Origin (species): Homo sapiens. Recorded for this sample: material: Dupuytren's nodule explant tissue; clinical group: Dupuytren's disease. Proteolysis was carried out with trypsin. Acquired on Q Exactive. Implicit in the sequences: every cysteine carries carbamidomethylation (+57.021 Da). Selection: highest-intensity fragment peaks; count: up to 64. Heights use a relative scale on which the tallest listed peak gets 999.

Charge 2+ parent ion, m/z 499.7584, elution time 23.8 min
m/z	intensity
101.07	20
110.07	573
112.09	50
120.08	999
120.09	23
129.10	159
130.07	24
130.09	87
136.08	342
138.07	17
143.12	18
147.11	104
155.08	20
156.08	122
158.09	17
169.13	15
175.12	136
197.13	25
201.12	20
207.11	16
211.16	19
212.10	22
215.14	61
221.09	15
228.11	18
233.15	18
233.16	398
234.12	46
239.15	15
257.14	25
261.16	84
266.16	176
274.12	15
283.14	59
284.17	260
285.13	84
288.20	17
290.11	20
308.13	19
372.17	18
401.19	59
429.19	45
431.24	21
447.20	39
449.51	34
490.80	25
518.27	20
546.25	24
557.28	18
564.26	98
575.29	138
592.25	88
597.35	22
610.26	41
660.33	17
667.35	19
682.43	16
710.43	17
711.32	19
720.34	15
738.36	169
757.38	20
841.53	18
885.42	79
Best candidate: IFYGSFHK (low, 50%); else LFYGSFHK (low, 50%)
I/L variants: identical fragment masses.
Identified fragments (first sequence): imm(H) = 110.07; imm(F) = 120.08; y1-18 = 129.10; y1-17 = 130.09; imm(Y) = 136.08; y1 = 147.11; int. YG = 221.09; a2 = 233.16; int. FH-28 = 257.14; b2 = 261.16; y2-18 = 266.16; y2 = 284.17; int. FH = 285.13; int. YGS-18 = 290.11; int. YGS = 308.13; int. SFH = 372.17; int. GSFH = 429.19; y3 = 431.24; y4 = 518.27; y5-18 = 557.28; y5 = 575.29; y6-18 = 720.34; y6 = 738.36; y7 = 885.42